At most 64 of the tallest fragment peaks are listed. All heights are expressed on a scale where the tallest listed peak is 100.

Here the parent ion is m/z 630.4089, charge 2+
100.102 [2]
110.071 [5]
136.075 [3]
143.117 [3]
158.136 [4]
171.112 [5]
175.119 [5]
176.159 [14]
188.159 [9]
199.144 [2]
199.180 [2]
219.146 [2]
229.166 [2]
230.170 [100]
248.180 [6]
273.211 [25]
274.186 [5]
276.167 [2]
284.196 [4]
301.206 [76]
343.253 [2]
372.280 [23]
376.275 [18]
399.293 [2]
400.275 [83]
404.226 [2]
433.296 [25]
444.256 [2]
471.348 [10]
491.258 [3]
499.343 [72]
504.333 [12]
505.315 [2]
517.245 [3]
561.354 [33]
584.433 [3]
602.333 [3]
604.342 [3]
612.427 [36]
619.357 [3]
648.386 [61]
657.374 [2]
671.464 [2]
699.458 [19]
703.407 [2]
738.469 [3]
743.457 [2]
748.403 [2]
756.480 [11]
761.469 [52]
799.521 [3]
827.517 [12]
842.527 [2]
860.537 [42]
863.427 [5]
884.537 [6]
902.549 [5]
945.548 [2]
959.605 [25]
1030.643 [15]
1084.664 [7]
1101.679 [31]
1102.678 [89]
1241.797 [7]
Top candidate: [TMT6plex]-AVVLSGAGK[TMT6plex]
Confidence in the match: very strong
Chemical formula: C51[13C]8H104N12[15N]2O15 | Theoretical neutral mass: 1258.8015 Da | Cleavages seen: 8 of 8 | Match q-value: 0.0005 | Protein match: Delta(3,5)-Delta(2,4)-dienoyl-CoA isomerase, mitochondrial (NEMVEDRAFT_v1g114223, A7SDI6) | Position in protein: 58-66 | Measured neutral mass: 1258.803 Da | Residues whose order the peaks leave open: none
Fragment matches:
internal-VV	199.144
intact tag	230.170
a1	273.211
b1	301.206
a2	372.280
y1	376.275
b2	400.275
y2	433.296
a3	471.348
b3	499.343
y3	504.333
y4	561.354
a4	584.433
b4	612.427
y5	648.386
a5	671.464
b5	699.458
b6-18	738.469
y6-18	743.457
b6	756.480
y6	761.469
a7	799.521
b7	827.517
y7-18	842.527
y7	860.537
b8	884.537
y8	959.605

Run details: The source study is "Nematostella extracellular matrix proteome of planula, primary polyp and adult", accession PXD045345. Source organism: Nematostella vectensis. Sample details: material: decellularized mesoglea (extracellular matrix). Proteolysis: trypsin. For these measurements the instrument was Q Exactive.